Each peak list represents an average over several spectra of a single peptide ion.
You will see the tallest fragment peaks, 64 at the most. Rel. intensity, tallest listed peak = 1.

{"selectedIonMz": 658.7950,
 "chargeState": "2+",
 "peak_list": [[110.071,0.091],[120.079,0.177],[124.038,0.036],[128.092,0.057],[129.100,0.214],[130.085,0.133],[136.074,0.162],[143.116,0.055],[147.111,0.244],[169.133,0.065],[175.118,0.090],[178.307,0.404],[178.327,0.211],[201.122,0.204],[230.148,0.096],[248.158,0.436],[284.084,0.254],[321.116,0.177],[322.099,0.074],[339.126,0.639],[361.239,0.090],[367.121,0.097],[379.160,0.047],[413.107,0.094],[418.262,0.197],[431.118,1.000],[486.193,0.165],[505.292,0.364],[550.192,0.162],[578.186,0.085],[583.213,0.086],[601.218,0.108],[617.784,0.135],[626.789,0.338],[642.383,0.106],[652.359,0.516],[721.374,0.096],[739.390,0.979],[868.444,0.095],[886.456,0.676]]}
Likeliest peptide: Q(pyro)N(deam)GM(ox)FSFSGLTK (prob. 0.99)
Molecular formula: C58H85N13O20S | Theoretical neutral mass: 1315.5755 Da | Explained intensity: 70% | Backbone bonds with an ion: 9 of 11 | Protein match: Aspartate aminotransferase (aspC, P00509) | Protein's organism: Escherichia coli | Order taken from the database: Q1-G3
Peaks accounted for: [(120.079, "imm(F)"), (129.100, "y1-18"), (130.085, "y1-17"), (147.111, "y1"), (230.148, "y2-18"), (248.158, "y2"), (284.084, "b3"), (361.239, "y3"), (367.121, "b4-64"), (379.160, "internal SFSG"), (413.107, "b4-18"), (418.262, "y4"), (431.118, "b4"), (505.292, "y5"), (550.192, "a5"), (578.186, "b5"), (601.218, "b6-64"), (626.789, "prec-64^2"), (652.359, "y6"), (721.374, "y7-18"), (739.390, "y7"), (868.444, "y8-18"), (886.456, "y8")]

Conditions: Taxon: Escherichia coli. Peptides were fragmented with HCD.